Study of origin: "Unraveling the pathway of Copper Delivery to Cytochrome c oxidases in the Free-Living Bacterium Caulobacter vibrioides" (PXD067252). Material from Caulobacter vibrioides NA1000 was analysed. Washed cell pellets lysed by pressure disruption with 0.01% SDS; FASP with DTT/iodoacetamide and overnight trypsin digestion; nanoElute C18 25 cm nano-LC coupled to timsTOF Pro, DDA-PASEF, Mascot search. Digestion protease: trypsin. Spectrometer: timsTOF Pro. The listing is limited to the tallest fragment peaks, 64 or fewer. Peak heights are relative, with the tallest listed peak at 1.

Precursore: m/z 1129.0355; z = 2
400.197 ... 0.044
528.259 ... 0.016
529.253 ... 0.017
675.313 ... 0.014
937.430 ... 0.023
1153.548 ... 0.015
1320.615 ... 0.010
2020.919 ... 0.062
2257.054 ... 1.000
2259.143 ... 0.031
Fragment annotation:
* 2020.919 = y20
* 400.197 = b3 +VHY
* 528.259 = b5 +AG
* 675.313 = b6 +F
* 937.430 = b8 +FD
* 2257.054 = prec
Possible peptides:
1) VHYAGFFDPGFGTEEAAAVGSK (uncertain)